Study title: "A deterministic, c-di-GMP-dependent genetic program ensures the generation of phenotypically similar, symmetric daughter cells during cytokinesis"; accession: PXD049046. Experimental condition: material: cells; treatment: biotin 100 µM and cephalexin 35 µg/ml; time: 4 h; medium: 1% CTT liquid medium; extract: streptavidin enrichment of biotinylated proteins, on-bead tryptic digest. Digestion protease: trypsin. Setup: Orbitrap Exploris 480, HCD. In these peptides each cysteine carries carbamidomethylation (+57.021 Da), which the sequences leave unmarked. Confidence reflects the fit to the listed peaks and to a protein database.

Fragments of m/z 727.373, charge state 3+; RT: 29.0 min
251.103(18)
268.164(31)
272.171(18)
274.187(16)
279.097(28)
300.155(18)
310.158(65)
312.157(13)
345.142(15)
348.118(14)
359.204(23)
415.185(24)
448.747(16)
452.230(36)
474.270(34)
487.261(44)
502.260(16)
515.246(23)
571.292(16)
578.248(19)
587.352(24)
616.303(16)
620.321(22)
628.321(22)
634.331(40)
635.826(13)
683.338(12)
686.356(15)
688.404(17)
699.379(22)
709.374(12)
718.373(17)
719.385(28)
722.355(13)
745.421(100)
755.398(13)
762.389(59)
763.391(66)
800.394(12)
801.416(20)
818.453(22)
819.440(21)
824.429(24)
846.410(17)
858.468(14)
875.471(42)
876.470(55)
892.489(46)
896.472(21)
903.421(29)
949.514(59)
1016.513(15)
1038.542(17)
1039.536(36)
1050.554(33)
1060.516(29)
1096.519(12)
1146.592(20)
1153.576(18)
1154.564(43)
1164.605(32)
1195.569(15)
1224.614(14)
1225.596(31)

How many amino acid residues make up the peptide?
Residue count: 22.

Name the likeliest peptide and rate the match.
1. VAAGDTPAYGINTGFGTLAEVR [confident]

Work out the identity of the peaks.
{"y2": 274.187, "int. AGDT": 345.142, "y4": 474.270, "b6": 515.246, "y5": 587.352, "b8": 683.338, "y6": 688.404, "y7": 745.421, "y16-18^2": 824.429, "b9": 846.410, "y8-17": 875.471, "y8": 892.489, "b10": 903.421, "y9": 949.514, "b11": 1016.513, "y10": 1050.554, "y11-18": 1146.592, "y11": 1164.605}
Likely also present: DLADYIQFGASPR (2+), giving y2 272.171, b3 300.155, y3 359.204, b4 415.185, y5 487.261, b5 578.248, y6 634.331, y7 762.389, y9 1038.542